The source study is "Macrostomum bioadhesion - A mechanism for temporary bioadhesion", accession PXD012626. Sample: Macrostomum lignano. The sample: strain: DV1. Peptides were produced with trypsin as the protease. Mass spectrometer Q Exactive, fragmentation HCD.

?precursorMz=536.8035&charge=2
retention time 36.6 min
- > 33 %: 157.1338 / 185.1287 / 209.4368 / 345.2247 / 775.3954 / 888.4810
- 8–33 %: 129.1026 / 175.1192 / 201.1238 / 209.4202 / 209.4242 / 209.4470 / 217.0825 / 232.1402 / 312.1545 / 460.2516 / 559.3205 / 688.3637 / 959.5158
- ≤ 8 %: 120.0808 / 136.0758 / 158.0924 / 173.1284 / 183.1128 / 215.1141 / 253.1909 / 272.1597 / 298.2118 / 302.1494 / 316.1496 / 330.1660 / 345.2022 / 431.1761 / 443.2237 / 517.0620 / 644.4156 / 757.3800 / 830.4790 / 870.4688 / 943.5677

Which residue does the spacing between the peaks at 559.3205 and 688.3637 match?
The two peaks differ by 129.0432; this matches glutamate (E), residue mass 129.0426.

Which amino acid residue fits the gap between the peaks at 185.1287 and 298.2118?
The spacing of 113.0831 matches leucine or isoleucine (L/I), whose residue mass is 113.0841.

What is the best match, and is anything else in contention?
LAISEVDLGR (99%)

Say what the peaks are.
a2 (157.1338) | y1-17 (158.0924) | int. IS-28 (173.1284) | y1 (175.1192) | int. IS-18 (183.1128) | b2 (185.1287) | int. IS (201.1238) | y2-17 (215.1141) | int. SE (217.0825) | y2 (232.1402) | int. AIS (272.1597) | b3 (298.2118) | int. ISE-18 (312.1545) | int. SEV (316.1496) | int. ISE (330.1660) | y3 (345.2247) | int. SEVD (431.1761) | y4-17 (443.2237) | y4 (460.2516) | y5 (559.3205) | y6 (688.3637) | y7-18 (757.3800) | y7 (775.3954) | y8-18 (870.4688) | y8 (888.4810) | y9 (959.5158)

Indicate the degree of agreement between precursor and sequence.
Theoretical m/z 536.8035; mass error 0.0 ppm.

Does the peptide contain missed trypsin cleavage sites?
None present.

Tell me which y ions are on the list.
y1, y2, y3, y4, y5, y6, y7, y8 and y9.